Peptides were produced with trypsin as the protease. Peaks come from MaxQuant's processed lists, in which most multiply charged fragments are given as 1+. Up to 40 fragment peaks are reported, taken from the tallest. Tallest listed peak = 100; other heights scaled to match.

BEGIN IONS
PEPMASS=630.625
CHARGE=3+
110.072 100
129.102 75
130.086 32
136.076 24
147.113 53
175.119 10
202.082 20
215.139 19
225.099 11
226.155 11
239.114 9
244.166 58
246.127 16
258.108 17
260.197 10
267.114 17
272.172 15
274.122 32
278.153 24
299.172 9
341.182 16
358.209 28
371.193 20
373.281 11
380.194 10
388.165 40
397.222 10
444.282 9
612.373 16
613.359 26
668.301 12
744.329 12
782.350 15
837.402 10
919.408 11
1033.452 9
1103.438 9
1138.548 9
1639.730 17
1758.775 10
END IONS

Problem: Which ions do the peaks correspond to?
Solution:
147.113 → y_1
278.153 → y_2
668.301 → y_5
782.350 → y_6
919.408 → y_7
1033.452 → y_8
380.194 → b_3
744.329 → b_6
129.102 → y_1-H2O
130.086 → y_1-NH3
1758.775 → y_14-H2O
215.139 → a_2
110.072 → imm H
136.076 → imm Y

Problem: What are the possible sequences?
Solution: LEHSNYINHNFNEMK
Confidence: firm

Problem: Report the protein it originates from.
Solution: SFRICE_002426 (SFRICE_002426, A0A2H1WWV5, Spodoptera frugiperda), residues 1266 to 1280 (not unique: other genes encoding it, 1).

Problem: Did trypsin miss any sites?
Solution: No missed cleavages.

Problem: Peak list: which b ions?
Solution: b3 and b6.

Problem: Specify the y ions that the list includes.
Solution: y1, y2, y5, y6, y7 and y8.